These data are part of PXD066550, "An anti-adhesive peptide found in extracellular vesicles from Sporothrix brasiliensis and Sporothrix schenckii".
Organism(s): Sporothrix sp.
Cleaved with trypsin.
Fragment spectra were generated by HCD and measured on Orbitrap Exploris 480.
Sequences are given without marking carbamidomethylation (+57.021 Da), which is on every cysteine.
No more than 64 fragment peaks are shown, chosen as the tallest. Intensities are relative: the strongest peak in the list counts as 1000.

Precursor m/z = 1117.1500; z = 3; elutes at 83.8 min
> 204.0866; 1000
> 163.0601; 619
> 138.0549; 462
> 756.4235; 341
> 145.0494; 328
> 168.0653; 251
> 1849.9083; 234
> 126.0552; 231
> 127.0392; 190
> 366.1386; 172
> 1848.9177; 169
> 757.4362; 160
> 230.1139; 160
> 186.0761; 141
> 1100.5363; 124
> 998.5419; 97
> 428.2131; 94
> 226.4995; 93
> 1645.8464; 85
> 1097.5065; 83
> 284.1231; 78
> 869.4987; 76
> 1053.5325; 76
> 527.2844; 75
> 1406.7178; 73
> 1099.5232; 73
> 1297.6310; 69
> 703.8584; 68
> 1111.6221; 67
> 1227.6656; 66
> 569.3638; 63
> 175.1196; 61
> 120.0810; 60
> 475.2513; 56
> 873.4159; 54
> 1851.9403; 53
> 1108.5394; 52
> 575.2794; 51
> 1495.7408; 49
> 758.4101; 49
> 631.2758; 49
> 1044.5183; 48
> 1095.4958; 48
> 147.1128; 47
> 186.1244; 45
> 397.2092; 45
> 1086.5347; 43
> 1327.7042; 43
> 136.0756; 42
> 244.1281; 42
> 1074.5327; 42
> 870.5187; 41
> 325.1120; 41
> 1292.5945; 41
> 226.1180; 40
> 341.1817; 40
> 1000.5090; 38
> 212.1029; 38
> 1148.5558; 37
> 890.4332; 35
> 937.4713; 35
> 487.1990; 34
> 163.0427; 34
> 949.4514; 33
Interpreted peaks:
147.1128 y1
475.2513 y4
756.4235 y7
869.4987 y8
998.5419 y9
1111.6221 y10
1327.7042 y12
890.4332 b8
631.2758 b6-17
873.4159 b8-17
138.0549 oxonium HexNAc fragment
168.0653 oxonium HexNAc-2H2O
186.0761 oxonium HexNAc-H2O
204.0866 oxonium HexNAc
366.1386 oxonium HexHexNAc
1645.8464 Y0
1848.9177 Y1
120.0810 Imm-F
1849.9083 Y1 iso1
Assignment: GN[+1702.5813]FTDIELPALNDVK isolated at M+1 (prob. 0.90)
Modified residues: an N-glycan of composition HexNAc2Hex8 on N2
Chemical formula: C137H222N20O75
Cleavages seen: 7 of 14
Protein: Cell wall protein Ecm33 (ecm33, A0ABP0DTA9)